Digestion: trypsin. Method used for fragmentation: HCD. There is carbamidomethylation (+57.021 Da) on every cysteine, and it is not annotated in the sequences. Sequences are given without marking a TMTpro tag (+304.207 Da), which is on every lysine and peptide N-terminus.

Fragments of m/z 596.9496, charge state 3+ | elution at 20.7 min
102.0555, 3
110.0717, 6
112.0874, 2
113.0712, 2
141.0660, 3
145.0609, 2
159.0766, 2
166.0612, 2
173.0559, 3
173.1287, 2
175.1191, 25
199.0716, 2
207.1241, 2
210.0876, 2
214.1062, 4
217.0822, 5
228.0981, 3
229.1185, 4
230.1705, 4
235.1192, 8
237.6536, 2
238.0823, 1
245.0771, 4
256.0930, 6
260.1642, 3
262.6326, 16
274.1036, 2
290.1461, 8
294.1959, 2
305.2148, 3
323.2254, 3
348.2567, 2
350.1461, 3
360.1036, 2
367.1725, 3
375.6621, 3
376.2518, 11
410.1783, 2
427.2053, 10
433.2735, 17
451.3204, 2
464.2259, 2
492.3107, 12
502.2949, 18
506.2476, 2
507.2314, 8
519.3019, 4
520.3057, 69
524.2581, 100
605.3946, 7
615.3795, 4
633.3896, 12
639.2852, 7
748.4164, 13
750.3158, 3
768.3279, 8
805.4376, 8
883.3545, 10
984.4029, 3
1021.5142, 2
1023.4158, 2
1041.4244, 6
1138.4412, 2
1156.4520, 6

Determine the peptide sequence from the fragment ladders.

The uncharged mass of the precursor at m/z 596.9496 (3+) is 1787.827 Da.

From the C-terminus, the y series, with water plus one proton (19.018) as its origin:
y1 175.1191: +156.1013 = R
y2 290.1461: +115.0270 = D
y3 427.2053: +137.0592 = H
y4 524.2581: +97.0528 = P
y5 639.2852: +115.0271 = D
y6 768.3279: +129.0427 = E
y7 883.3545: +115.0266 = D
y8 984.4029: +101.0484 = T
y9 1041.4244: +57.0215 = G
y10 1156.4520: +115.0276 = D
What is left from the last y ion to MH+: 632.38 = a gap (residues unknown)

Start at 1.007 (a proton) and follow the b series from the N-terminus:
b1 376.2518: +375.2445 = A with the terminal +304.21
b2 433.2735: +57.0217 = G
b3 520.3057: +87.0322 = S
b4 633.3896: +113.0839 = L/I
b5 748.4164: +115.0268 = D
b6 805.4376: +57.0212 = G
b8 1021.5142: +216.0766 = a gap consistent with D + T, or E + S

The sequence assigned to this spectrum is AGSIDGTDEDPHDR, and its computed mass is 1787.825 Da. The masses do not tell L from I, so that choice is not read from the ladders.

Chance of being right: 99%
Interpreted peaks:
175.12	y1
290.15	y2
427.21	y3
214.11	y3++
524.26	y4
262.63	y4++
639.29	y5
768.33	y6
883.35	y7
984.40	y8
1041.42	y9
1156.45	y10
376.25	b1
433.27	b2
520.31	b3
633.39	b4
748.42	b5
805.44	b6
1021.51	b8
410.18	y3-NH3
506.25	y4-H2O
507.23	y4-NH3
750.32	y6-H2O
375.66	y6-H2O++
1023.42	y9-H2O
1138.44	y10-H2O
502.29	b3-H2O
615.38	b4-H2O
348.26	a1
492.31	a3
605.39	a4
141.07	int(GT-H2O)
145.06	int(GS)
159.08	int(GT)
173.06	int(DG)
199.07	int(TD-H2O)
207.12	int(PH-CO)
217.08	int(TD)
229.12	int(ID)
235.12	int(PH)
245.08	int(DE)
256.09	int(DGT-H2O)
274.10	int(DGT)
350.15	int(DPH)
360.10	int(DED)
102.06	immonium E
110.07	immonium H
112.09	immonium R-NH3
305.21	intact tag